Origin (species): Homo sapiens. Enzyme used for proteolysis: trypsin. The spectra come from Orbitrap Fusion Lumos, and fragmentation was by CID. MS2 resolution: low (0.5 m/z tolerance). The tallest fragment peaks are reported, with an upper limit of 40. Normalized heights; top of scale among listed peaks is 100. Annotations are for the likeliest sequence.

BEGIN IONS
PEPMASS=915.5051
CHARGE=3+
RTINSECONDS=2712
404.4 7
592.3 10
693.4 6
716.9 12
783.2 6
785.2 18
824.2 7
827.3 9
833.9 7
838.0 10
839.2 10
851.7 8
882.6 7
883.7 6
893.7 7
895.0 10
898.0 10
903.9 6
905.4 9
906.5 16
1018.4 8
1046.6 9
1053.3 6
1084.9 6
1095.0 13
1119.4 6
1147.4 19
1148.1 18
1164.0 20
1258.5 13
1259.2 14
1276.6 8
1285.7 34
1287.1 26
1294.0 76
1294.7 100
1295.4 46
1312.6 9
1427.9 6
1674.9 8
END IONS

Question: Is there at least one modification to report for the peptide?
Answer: Yes. To be listed: a TMTpro tag on the N-terminus, a TMTpro tag on K13 and a TMTpro tag on K14.

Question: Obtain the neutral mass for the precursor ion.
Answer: 2743.493 Da, where the mass equals 3 times (m/z − 1.00728).

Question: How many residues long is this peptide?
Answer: Number of residues: 14.

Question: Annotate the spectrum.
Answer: b7^2+ or y9^3+ (592.3), b3 (693.4), y6^2+ (716.9), b10^2+ (785.2), b4 (824.2), y8^2+ (838.0), y3 (1046.6), y12^2+ (1095.0), b13^2+ (1147.4), y13^2+ (1164.0), b8-H2O (1294.7), b8 (1312.6), y8 (1674.9)

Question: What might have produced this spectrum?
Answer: (tmtpro)-NHHMFVLEQEEYK(tmtpro)K(tmtpro), 0.99